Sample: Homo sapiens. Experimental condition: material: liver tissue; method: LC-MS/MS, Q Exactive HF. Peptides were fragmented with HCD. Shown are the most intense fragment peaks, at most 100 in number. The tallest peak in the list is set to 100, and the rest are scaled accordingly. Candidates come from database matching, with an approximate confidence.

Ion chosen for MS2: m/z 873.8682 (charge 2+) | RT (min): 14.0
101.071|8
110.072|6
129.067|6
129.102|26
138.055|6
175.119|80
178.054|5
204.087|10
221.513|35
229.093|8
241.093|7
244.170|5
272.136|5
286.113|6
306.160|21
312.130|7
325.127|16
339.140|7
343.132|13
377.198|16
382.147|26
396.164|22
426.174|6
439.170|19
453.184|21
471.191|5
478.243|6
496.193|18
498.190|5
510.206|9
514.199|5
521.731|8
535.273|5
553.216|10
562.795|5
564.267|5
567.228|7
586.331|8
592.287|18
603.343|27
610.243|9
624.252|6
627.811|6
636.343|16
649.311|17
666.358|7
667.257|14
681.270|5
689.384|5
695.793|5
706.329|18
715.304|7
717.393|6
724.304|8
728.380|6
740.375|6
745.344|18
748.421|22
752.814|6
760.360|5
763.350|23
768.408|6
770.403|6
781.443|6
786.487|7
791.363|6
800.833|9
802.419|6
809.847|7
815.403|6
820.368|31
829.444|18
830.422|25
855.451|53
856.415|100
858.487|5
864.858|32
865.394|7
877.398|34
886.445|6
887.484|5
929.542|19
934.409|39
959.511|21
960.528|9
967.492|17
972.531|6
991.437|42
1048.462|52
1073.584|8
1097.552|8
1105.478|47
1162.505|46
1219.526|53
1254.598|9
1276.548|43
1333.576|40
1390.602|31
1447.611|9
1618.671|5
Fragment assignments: 175.119 -> y1 | 306.160 -> y2 | 377.198 -> y3 | 478.243 -> y4 | 535.273 -> y5 | 592.287 -> y6 | 649.311 -> y7 | 706.329 -> y8 | 763.350 -> y9 | 820.368 -> y10 | 877.398 -> y11 | 934.409 -> y12 | 991.437 -> y13 | 1048.462 -> y14 | 1105.478 -> y15 | 1162.505 -> y16 | 1219.526 -> y17 | 1276.548 -> y18 | 1333.576 -> y19 | 1390.602 -> y20 | 695.793 -> y20^2 | 1447.611 -> y21 | 724.304 -> y21^2 | 752.814 -> y22^2 | 1618.671 -> y24 | 809.847 -> y24^2 | 129.067 -> b2 | 471.191 -> b8 | 745.344 -> y9-H2O | 715.304 -> y21-H2O^2 | 800.833 -> y24-H2O^2 | 339.140 -> b6-H2O | 396.164 -> b7-H2O | 453.184 -> b8-H2O | 510.206 -> b9-H2O | 567.228 -> b10-H2O | 624.252 -> b11-H2O | 681.270 -> b12-H2O | 101.071 -> a2 | 864.858 -> parent-H2O^2 | 229.093 -> GGGG internal
First choice: GAGGGGGGGGGGGGGGGGGGGGTAMR
ID confidence: 99%
Mods: none; Elemental formula: C63H103N29O28S; Mass error: -1.7 ppm; Share of listed intensity explained: 54%; From protein: Calpain small subunit 1 (CAPNS1, P04632); Position in protein: 35-60; Organism: Homo sapiens; Order taken from the database: G1-A2